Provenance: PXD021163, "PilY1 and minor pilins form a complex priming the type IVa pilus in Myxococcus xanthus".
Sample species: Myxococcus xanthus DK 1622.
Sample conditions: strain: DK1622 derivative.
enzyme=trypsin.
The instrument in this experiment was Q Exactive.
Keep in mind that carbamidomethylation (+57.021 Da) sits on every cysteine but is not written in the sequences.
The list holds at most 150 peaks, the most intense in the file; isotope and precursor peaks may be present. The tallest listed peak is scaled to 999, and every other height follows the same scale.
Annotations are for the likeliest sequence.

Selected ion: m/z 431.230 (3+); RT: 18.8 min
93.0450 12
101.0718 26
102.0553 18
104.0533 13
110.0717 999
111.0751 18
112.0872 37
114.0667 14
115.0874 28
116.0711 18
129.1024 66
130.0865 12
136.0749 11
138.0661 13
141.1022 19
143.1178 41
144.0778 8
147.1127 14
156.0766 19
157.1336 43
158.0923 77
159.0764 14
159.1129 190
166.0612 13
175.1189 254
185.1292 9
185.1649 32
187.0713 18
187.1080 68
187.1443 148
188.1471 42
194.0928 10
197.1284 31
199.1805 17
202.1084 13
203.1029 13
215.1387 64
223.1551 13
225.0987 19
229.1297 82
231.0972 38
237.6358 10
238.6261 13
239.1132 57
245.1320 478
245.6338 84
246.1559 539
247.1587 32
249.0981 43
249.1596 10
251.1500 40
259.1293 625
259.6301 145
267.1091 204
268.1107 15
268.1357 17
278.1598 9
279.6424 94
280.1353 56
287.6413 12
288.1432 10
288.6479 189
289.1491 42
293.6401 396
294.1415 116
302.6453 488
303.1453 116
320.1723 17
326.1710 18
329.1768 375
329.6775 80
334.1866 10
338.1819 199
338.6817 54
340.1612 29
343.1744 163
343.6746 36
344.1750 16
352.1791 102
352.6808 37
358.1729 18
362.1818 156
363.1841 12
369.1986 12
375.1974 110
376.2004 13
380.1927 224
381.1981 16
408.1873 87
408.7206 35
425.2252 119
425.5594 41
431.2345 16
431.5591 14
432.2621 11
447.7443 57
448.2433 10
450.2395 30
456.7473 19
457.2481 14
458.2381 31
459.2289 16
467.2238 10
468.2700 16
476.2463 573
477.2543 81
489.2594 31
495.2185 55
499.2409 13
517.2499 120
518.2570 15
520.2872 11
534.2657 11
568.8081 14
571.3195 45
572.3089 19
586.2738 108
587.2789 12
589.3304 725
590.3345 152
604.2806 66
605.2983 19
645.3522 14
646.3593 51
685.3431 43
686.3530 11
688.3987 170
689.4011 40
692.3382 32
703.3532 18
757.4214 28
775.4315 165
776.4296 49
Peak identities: 175.1189 y(1), 246.1559 y(2), 375.1974 y(3), 476.2463 y(4), 238.6261 y(4) 2+, 589.3304 y(5), 688.3987 y(6), 775.4315 y(7), 456.7473 y(8) 2+, 267.1091 b(2), 380.1927 b(3), 517.2499 b(4), 259.1293 b(4) 2+, 604.2806 b(5), 302.6453 b(5) 2+, 703.3532 b(6), 352.1791 b(6) 2+, 408.7206 b(7) 2+, 158.0923 y(1)-NH3, 229.1297 y(2)-NH3, 358.1729 y(3)-NH3, 458.2381 y(4)-H2O, 571.3195 y(5)-H2O, 572.3089 y(5)-NH3, 757.4214 y(7)-H2O, 447.7443 y(8)-H2O 2+, 568.8081 y(10)-H2O 2+, 249.0981 b(2)-H2O, 362.1818 b(3)-H2O, 499.2409 b(4)-H2O, 586.2738 b(5)-H2O, 293.6401 b(5)-H2O 2+, 685.3431 b(6)-H2O, 343.1744 b(6)-H2O 2+, 450.2395 b(8)-H2O 2+, 239.1132 a(2), 489.2594 a(4), 425.2252 p-H2O 3+, 159.1129 internal-SV-CO, 187.1080 internal-SV, 187.1443 internal-LT-CO, 197.1284 internal-LT-H2O, 203.1029 internal-TE-CO, 215.1387 internal-LT, 223.1551 internal-IH-CO, 225.0987 internal-HS, 231.0972 internal-TE, 251.1500 internal-IH, 320.1723 internal-IHS-H2O, 338.1819 internal-IHS, 467.2238 internal-EIHS, 102.0553 imm. E, 110.0717 imm. H, 112.0872 imm. R-NH3, 111.0751 imm. H iso1, 188.1471 internal-LT-CO iso1, 247.1587 y(2) iso1, 259.6301 b(4) 2+ iso1, 268.1107 b(2) iso1, 294.1415 b(5)-H2O 2+ iso1, 303.1453 b(5) 2+ iso1, 343.6746 b(6)-H2O 2+ iso1, 344.1750 b(6)-H2O 2+ iso2, 352.6808 b(6) 2+ iso1, 363.1841 b(3)-H2O iso1, 376.2004 y(3) iso1, 381.1981 b(3) iso1, 425.5594 p-H2O 3+ iso1, 448.2433 y(8)-H2O 2+ iso1, 457.2481 y(8) 2+ iso1, 477.2543 y(4) iso1, 518.2570 b(4) iso1, 587.2789 b(5)-H2O iso1, 590.3345 y(5) iso1, 689.4011 y(6) iso1, 776.4296 y(7) iso1
Best match: HEIHSVLTEAR (99%)
Formula: C55H90N18O18 | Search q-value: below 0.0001 | Taxon: Myxococcus xanthus